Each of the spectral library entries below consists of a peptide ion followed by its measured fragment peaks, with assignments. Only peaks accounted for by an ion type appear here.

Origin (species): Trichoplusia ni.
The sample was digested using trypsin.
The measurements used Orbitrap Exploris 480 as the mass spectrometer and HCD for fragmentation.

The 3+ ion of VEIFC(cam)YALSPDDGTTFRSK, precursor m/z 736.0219
120.081:29.0 immonium F
129.102:19.8 y1-18
133.043:15.1 immonium C(cam)
136.076:19.5 immonium Y
201.123:49.3 a2
229.118:100.0 b2
296.106:10.8 internal-C(cam)Y-28
308.106:15.0 internal-FC(cam)
324.101:9.2 internal-C(cam)Y
342.202:13.5 b3
395.138:23.8 internal-C(cam)YA
421.192:10.8 internal-IFC(cam)
508.222:9.3 internal-C(cam)YAL
542.208:9.1 internal-FC(cam)YA
562.270:34.2 y10^2+
605.788:24.1 y11^2+
697.852:10.3 y13^2+
698.349:12.4 y13^2+ iso1
779.378:14.7 y14^2+
796.432:32.8 y7
859.397:9.3 y15^2+
911.455:14.0 y8
932.933:8.1 y16^2+
933.434:11.3 y16^2+ iso1
1026.487:10.8 y9
1123.537:71.2 y10
1192.565:7.5 y11-18
1210.567:42.6 y11
1323.648:21.8 y12
1394.688:12.7 y13
Conf.: firm